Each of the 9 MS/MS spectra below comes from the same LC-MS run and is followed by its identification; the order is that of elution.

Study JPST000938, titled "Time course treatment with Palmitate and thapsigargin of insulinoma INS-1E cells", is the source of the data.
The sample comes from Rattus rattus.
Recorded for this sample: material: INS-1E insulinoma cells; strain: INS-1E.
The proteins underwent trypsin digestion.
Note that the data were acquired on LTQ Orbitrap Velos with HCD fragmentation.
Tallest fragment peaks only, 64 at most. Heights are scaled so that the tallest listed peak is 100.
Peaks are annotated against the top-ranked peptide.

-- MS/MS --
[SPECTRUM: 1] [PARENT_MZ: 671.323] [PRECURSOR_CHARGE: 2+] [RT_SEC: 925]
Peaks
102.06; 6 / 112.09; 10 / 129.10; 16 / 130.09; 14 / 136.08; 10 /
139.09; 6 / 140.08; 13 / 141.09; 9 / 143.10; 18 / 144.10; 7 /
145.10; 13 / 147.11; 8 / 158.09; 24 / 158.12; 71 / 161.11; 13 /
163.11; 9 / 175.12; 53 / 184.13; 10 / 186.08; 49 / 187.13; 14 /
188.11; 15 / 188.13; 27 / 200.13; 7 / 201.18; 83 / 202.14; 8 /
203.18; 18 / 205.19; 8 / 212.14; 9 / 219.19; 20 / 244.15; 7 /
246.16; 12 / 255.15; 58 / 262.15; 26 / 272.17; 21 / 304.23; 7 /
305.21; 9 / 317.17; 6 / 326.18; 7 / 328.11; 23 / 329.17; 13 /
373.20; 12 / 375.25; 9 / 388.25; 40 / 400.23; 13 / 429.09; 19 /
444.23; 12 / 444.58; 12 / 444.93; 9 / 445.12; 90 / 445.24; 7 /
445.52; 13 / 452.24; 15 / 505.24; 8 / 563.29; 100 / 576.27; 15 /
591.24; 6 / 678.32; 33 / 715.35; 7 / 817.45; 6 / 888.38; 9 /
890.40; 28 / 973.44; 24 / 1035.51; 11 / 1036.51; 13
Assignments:
175.12,y1
272.17,y2
400.23,y4
563.29,y5
678.32,y6
890.40,y8
452.24,b1
158.09,y1-NH3
255.15,y2-NH3
326.18,y3-NH3
715.35,b4-CH4SO
328.11,internal-PDD
112.09,imm R-NH3
136.08,imm Y
305.21,cleaved tag
Best hit: (itraq8)-M(ox)PDDYGAPR (near certain, 99%)
Calculated mass: 1340.6338 Da | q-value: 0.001

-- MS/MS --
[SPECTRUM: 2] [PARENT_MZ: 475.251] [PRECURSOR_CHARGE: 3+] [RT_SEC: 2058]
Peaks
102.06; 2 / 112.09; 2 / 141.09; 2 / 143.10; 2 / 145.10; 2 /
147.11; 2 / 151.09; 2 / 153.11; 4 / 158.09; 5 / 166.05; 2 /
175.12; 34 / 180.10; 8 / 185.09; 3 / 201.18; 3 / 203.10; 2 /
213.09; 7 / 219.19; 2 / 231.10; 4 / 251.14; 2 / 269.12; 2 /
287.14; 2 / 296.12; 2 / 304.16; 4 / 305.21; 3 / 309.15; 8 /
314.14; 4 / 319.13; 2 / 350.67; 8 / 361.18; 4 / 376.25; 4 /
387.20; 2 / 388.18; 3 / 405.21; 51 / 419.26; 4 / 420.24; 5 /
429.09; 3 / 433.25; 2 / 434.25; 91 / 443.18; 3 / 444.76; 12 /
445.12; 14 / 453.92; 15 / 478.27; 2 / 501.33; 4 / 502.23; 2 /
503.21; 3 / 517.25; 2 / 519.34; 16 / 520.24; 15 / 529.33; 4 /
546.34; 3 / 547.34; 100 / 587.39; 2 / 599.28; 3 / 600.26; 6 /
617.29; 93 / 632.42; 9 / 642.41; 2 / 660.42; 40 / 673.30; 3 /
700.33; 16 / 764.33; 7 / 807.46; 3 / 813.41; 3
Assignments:
175.12,y1
304.16,y2
405.21,y3
520.24,y4
617.29,y5
309.15,y5²⁺
764.33,y6
434.25,b1
547.34,b2
660.42,b3
807.46,b4
158.09,y1-NH3
287.14,y2-NH3
387.20,y3-H2O
388.18,y3-NH3
502.23,y4-H2O
503.21,y4-NH3
599.28,y5-H2O
600.26,y5-NH3
700.33,y6-CH4SO
813.41,y7-CH4SO
529.33,b2-H2O
642.41,b3-H2O
519.34,a2
632.42,a3
453.92,precursor-CH4SO³⁺
185.09,internal-PD-CO
203.10,internal-TE-CO
213.09,internal-PD
231.10,internal-TE
296.12,internal-PDT-H2O
314.14,internal-PDT
443.18,internal-PDTE
102.06,imm E
112.09,imm R-NH3
305.21,cleaved tag
Best hit: (itraq8)-ELLM(ox)PDTER (near certain, 99%)
Calculated mass: 1422.7331 Da | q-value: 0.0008

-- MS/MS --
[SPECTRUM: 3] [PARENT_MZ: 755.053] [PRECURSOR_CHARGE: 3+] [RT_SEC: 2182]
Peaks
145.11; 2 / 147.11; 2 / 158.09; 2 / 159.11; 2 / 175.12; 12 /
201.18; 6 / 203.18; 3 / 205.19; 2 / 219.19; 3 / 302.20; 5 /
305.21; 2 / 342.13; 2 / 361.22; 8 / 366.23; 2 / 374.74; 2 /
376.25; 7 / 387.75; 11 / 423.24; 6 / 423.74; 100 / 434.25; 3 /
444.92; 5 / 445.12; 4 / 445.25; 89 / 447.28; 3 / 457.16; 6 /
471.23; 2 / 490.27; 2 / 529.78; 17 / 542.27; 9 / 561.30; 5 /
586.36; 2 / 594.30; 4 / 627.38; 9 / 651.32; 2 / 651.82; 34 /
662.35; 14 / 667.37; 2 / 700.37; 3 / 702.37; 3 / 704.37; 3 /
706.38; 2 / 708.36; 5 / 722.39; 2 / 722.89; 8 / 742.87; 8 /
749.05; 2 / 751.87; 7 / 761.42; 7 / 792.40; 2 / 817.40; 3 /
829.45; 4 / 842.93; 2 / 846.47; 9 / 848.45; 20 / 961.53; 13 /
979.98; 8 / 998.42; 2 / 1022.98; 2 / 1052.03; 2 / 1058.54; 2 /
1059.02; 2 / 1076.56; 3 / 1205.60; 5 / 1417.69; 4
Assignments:
175.12,y1
361.22,y3
490.27,y4
561.30,y5
662.35,y6
761.42,y7
848.45,y8
961.53,y9
1076.56,y10
1205.60,y11
1417.69,y13
376.25,b1
447.28,b2
302.20,b3²⁺
366.23,b4²⁺
846.47,b5
423.74,b5²⁺
1058.54,b7
529.78,b7²⁺
594.30,b8²⁺
651.82,b9²⁺
708.36,b10²⁺
751.87,b11²⁺
158.09,y1-NH3
586.36,b3-NH3
829.45,b5-NH3
742.87,b11-H2O²⁺
792.40,b12-H2O²⁺
842.93,b13-H2O²⁺
749.05,precursor-H2O³⁺
342.13,internal-PDE
457.16,internal-DPDE
471.23,internal-ARQD
305.21,cleaved tag
Best hit: (itraq8)-AARQDPDEDISVTAESVR (near certain, 99%)
Calculated mass: 2262.1395 Da | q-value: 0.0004

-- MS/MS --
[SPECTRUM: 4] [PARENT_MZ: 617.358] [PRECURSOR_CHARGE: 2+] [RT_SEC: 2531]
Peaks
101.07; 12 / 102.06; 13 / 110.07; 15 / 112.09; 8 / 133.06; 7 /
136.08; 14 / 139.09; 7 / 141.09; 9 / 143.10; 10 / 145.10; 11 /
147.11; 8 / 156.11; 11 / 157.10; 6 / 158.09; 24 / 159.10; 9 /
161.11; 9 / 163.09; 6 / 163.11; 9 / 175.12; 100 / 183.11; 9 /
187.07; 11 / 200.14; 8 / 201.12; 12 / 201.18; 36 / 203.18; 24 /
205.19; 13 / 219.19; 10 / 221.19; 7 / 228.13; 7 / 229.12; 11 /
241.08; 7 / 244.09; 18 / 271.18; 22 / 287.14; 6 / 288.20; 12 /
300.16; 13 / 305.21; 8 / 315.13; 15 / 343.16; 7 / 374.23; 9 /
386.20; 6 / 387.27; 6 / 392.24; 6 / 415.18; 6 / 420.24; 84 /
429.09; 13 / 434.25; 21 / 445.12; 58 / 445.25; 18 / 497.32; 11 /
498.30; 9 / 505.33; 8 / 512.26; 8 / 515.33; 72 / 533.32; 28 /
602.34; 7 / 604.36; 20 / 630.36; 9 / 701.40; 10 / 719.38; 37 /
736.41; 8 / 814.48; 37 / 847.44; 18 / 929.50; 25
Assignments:
175.12,y1
288.20,y2
387.27,y3
515.33,y4
630.36,y5
701.40,y6
814.48,y7
420.24,b1
533.32,b2
604.36,b3
719.38,b4
847.44,b5
158.09,y1-NH3
271.18,y2-NH3
497.32,y4-H2O
498.30,y4-NH3
392.24,a1
505.33,a2
187.07,internal-AD
200.14,internal-QV-CO
228.13,internal-QV
244.09,internal-DQ
300.16,internal-LAD
315.13,internal-ADQ
343.16,internal-DQV
101.07,imm Q
112.09,imm R-NH3
305.21,cleaved tag
Best hit: (itraq8)-DLADQVLR (near certain, 99%)
Calculated mass: 1232.7032 Da | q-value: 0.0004

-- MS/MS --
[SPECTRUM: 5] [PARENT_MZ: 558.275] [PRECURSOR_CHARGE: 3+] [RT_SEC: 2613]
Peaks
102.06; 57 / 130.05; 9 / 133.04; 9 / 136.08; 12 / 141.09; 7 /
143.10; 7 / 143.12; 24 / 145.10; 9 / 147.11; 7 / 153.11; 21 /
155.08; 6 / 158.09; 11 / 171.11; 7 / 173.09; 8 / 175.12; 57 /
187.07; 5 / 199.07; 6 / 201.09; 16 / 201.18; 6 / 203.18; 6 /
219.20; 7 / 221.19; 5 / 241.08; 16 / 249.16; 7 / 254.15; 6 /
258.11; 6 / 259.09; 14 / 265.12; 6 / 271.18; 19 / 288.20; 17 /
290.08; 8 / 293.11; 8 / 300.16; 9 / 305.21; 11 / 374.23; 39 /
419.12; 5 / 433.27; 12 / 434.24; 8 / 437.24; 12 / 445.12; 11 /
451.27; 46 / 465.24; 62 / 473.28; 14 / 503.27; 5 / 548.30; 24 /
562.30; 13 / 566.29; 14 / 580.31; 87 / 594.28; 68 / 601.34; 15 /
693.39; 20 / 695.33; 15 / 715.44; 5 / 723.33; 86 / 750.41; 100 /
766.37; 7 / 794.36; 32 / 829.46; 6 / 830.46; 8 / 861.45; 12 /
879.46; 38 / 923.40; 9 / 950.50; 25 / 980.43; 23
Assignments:
175.12,y1
288.20,y2
451.27,y3
580.31,y4
693.39,y5
750.41,y6
879.46,y7
950.50,y8
465.24,b1
594.28,b2
723.33,b3
794.36,b4
923.40,b5
980.43,b6
158.09,y1-NH3
271.18,y2-NH3
434.24,y3-NH3
562.30,y4-H2O
861.45,y7-H2O
437.24,a1
566.29,a2
695.33,a3
766.37,a4
143.12,internal-GI-CO
171.11,internal-GI
173.09,internal-EA-CO
187.07,internal-EG
201.09,internal-EA
241.08,internal-EE-H2O
258.11,internal-AEG
259.09,internal-EE
265.12,internal-EY-CO
293.11,internal-EY
300.16,internal-EGI
102.06,imm E
133.04,imm C(cam)
136.08,imm Y
305.21,cleaved tag
Best hit: (itraq8)-C(cam)EEAEGIEYLR (near certain, 99%)
Calculated mass: 1671.8081 Da | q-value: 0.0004

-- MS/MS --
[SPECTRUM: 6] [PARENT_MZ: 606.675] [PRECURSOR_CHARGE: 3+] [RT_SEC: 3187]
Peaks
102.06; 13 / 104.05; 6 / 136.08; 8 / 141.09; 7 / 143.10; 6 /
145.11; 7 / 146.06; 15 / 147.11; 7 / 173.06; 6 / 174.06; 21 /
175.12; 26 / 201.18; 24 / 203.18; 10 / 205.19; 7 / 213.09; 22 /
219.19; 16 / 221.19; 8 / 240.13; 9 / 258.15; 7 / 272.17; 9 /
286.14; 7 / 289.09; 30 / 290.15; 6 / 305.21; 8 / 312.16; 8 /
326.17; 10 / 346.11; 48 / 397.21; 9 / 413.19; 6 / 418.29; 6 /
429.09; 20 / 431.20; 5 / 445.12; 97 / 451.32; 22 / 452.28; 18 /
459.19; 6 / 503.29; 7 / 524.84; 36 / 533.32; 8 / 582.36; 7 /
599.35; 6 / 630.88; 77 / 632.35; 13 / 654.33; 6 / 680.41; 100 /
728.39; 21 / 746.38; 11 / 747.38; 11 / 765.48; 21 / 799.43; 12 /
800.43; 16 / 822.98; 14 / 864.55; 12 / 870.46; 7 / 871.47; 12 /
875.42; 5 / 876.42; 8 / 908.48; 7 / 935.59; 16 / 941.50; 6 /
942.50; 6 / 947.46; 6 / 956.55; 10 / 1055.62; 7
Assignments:
175.12,y1
765.48,y4
864.55,y5
935.59,y6
524.84,y7²⁺
582.36,y8²⁺
630.88,y9²⁺
680.41,y10²⁺
822.98,y13²⁺
174.06,b1
289.09,b2
346.11,b3
459.19,b4
146.06,a1
431.20,a4
173.06,internal-DG
213.09,internal-PD
240.13,internal-VGT-H2O
258.15,internal-VGT
286.14,internal-DGI
312.16,internal-VPD
326.17,internal-PDI
397.21,internal-PDIA
104.05,imm M
305.21,cleaved tag
Best hit: (ac)-MDGIVPDIAVGTK(itraq8)R (near certain, 99%)
Calculated mass: 1817.0024 Da | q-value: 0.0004

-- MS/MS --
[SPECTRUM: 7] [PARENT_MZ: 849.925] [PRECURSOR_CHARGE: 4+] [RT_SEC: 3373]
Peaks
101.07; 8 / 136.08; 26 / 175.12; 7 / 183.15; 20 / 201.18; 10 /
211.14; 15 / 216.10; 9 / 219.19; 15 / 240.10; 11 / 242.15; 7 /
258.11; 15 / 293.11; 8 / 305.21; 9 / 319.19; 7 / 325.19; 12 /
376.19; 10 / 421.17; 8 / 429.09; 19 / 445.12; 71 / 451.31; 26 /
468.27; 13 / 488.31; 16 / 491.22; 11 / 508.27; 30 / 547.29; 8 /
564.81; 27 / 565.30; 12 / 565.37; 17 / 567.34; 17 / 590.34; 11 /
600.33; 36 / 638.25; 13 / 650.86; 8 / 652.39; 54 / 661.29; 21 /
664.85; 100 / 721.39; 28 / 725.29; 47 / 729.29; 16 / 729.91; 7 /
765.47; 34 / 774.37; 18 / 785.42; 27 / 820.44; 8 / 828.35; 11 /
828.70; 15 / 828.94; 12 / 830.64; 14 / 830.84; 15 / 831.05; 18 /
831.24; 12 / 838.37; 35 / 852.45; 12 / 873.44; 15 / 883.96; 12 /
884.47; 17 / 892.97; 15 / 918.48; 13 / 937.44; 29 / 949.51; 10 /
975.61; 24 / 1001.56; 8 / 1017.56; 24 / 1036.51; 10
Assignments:
175.12,y1
376.19,y3
491.22,y4
638.25,y5
725.29,y6
838.37,y7
937.44,y8
1036.51,y9
508.27,b6²⁺
564.81,b7²⁺
600.33,b8²⁺
664.85,b9²⁺
721.39,b10²⁺
828.94,b12²⁺
892.97,b13²⁺
949.51,b14²⁺
661.29,y6-CH4SO
774.37,y7-CH4SO
873.44,y8-CH4SO
883.96,b13-H2O²⁺
101.07,imm Q
305.21,cleaved tag
884.47,b13-H2O²⁺ iso1
Best hit: (itraq8)-TLHETELAELQSQISDTC(cam)VVLSM(ox)DNSR (very likely, 90%)
Calculated mass: 3395.6492 Da | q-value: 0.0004

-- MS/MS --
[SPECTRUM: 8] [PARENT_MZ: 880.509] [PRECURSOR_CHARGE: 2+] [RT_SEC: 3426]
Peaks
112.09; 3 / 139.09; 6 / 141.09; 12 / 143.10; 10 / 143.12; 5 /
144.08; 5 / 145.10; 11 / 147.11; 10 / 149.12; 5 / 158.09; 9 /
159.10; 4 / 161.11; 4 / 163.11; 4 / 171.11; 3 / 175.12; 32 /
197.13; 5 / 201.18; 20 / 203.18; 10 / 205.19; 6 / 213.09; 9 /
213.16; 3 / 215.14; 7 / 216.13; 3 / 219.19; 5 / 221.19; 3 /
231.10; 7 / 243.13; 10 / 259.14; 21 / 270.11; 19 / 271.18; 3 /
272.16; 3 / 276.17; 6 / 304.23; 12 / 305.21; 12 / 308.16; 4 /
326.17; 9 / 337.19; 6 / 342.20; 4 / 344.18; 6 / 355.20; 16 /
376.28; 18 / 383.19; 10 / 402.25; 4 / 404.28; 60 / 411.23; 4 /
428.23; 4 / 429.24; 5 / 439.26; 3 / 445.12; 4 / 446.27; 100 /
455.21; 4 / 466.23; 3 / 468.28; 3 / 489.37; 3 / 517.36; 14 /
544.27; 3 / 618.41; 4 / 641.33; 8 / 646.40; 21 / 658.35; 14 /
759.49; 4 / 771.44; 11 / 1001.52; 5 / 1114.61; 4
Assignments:
175.12,y1
276.17,y2
446.27,y4
658.35,y6
771.44,y7
1001.52,y9
1114.61,y10
404.28,b1
517.36,b2
646.40,b3
759.49,b4
158.09,y1-NH3
259.14,y2-NH3
429.24,y4-NH3
544.27,y5-NH3
641.33,y6-NH3
376.28,a1
489.37,a2
618.41,a3
143.12,internal-GI-CO
171.11,internal-GI
197.13,internal-IT-H2O
213.09,internal-PD
215.14,internal-IT
231.10,internal-TE
243.13,internal-LE
270.11,internal-PDG
272.16,internal-GIT
326.17,internal-LPD
344.18,internal-EIT
383.19,internal-LPDG
455.21,internal-ELPD
112.09,imm R-NH3
305.21,cleaved tag
Best hit: (itraq8)-VLEITELPDGITR (near certain, 99%)
Calculated mass: 1759.0034 Da | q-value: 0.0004

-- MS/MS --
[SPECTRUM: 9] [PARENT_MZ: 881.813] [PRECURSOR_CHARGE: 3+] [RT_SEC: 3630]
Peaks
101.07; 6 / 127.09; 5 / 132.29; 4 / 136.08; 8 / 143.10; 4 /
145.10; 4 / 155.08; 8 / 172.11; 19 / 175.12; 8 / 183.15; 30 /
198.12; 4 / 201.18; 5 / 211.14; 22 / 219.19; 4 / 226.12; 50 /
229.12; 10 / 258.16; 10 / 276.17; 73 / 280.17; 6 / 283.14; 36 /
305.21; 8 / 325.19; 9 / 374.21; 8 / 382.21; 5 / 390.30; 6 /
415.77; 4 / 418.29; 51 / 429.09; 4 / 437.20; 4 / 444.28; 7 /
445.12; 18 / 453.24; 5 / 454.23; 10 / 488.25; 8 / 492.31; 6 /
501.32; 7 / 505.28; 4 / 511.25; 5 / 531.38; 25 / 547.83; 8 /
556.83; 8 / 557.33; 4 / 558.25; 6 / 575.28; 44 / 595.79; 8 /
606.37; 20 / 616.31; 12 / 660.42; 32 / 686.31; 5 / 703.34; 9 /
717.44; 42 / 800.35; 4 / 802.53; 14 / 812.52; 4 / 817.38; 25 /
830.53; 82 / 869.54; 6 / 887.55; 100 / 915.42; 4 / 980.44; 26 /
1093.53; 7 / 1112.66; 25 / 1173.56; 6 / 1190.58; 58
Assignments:
175.12,y1
276.17,y2
575.28,y5
703.34,y6
817.38,y7
980.44,y8
1093.53,y9
1190.58,y10
595.79,y10²⁺
418.29,b1
531.38,b2
660.42,b3
717.44,b4
830.53,b5
887.55,b6
1112.66,b8
258.16,y2-H2O
558.25,y5-NH3
686.31,y6-NH3
800.35,y7-NH3
1173.56,y10-NH3
812.52,b5-H2O
869.54,b6-H2O
390.30,a1
802.53,a5
127.09,internal-GP-CO
155.08,internal-GP
183.15,internal-LP-CO
198.12,internal-PQ-CO
211.14,internal-LP
226.12,internal-PQ
229.12,internal-VE
283.14,internal-GPQ
325.19,internal-PQV
374.21,internal-PLY
382.21,internal-GPQV
454.23,internal-PQVE
488.25,internal-PLYN
616.31,internal-PLYNQ
101.07,imm Q
136.08,imm Y
305.21,cleaved tag
Best hit: (itraq8)-ILEGLGPQVELPLYNQPSDTR (near certain, 99%)
Calculated mass: 2642.4222 Da | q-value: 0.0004